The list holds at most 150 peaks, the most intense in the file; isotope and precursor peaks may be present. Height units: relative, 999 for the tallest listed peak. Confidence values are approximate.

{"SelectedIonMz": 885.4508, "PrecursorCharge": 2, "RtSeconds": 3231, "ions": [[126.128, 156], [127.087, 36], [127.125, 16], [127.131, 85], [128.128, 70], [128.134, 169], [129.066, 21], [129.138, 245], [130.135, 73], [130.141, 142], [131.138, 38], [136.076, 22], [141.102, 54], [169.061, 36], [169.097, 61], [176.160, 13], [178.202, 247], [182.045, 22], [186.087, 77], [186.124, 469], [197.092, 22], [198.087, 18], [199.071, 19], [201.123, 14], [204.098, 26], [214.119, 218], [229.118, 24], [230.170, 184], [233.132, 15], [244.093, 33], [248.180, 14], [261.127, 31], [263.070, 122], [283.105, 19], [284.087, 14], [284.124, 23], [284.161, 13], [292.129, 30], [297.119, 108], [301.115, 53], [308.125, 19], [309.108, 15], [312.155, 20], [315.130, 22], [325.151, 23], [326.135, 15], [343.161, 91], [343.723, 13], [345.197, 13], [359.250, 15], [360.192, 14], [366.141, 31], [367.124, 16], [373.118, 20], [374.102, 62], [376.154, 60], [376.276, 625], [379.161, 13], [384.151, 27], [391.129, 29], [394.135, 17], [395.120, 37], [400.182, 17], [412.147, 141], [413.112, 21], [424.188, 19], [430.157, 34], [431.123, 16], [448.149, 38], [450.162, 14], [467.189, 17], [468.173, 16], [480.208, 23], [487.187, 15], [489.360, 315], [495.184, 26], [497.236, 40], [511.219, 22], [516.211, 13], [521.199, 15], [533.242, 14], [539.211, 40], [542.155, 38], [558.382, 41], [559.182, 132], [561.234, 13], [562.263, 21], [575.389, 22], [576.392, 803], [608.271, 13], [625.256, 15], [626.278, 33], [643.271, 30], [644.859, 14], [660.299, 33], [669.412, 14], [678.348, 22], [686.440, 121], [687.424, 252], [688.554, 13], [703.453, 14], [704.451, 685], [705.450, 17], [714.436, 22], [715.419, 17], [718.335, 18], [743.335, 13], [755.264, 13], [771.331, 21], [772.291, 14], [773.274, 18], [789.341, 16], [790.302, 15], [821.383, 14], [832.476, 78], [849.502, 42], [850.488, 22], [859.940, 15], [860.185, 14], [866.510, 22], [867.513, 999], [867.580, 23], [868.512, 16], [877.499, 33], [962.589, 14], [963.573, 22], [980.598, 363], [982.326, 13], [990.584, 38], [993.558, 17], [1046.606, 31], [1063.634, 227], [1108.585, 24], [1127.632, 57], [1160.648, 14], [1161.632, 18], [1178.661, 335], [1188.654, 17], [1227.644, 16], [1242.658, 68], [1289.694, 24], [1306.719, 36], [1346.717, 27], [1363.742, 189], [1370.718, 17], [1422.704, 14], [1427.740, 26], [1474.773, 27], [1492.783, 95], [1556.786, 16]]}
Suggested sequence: NVEGQDM[+15.9949]LYQSLK[+229.1629]
How sure: confident, 99%
Modifications: oxidation on M7 and a TMT 6/10/11-plex tag on K13; Formula: C73[13C]4H125N18[15N]O26S; Calculated mass: 1768.8868 Da; Precursor mass error: +0.1 ppm; Matched intensity: 78%; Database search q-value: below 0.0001; Neutral mass: 1768.887 Da
Peak assignments:
y1 376.276
y2 489.360
y3 576.392
y4 704.451
y5 867.513
y6 980.598
y7 1127.632
y8 1242.658
y9 1370.718
y10 1427.740
y11 1556.786
b2 214.119
b3 343.161
b4 400.182
b6 643.271
b7 790.302
y1-NH3 359.250
y3-H2O 558.382
y4-H2O 686.440
y4-NH3 687.424
y5-H2O 849.502
y5-NH3 850.488
y6-H2O 962.589
y6-NH3 963.573
y7-CH4SO 1063.634
y8-CH4SO 1178.661
y9-CH4SO 1306.719
y10-CH4SO 1363.742
y11-CH4SO 1492.783
b2-NH3 197.092
b3-H2O 325.151
b3-NH3 326.135
b5-NH3 511.219
b6-H2O 625.256
b7-H2O 772.291
b7-NH3 773.274
a2 186.124
internal GQ 186.087
internal SL 201.123
internal VE 229.118
internal M[+15.9949]L-CO 233.132
internal QD 244.093
internal M[+15.9949]L 261.127
internal DM[+15.9949] 263.070
internal YQ 292.129
internal EGQ-H2O 297.119
internal GQD 301.115
internal EGQ 315.130
internal DM[+15.9949]L 376.154
internal YQS 379.161
internal QDM[+15.9949] 391.129
internal M[+15.9949]LY 424.188
internal EGQD 430.157
internal GQDM[+15.9949] 448.149
Y immonium 136.076
tag ion 230.170
tag reporter 126.128
tag reporter 127.125
tag reporter 127.131
tag reporter 128.128
tag reporter 128.134
tag reporter 129.138
tag reporter 130.135
tag reporter 130.141
tag reporter 131.138
y4 13C 705.450
y5 13C 868.512

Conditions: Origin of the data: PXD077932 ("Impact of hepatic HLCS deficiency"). Sample species: Mus musculus. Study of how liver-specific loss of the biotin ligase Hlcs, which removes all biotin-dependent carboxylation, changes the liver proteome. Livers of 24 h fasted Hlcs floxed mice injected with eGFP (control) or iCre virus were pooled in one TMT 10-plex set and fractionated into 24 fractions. Sample conditions: run type: fraction series; material: liver; genotype: Hlcs floxed; time: 24 h fasted; tmt mix: eGFP-injected control and iCre-injected Hlcs liver knockout; fraction: 21. Proteins were cut into peptides with trypsin. The measurements used Orbitrap Fusion Lumos as the mass spectrometer and HCD for fragmentation.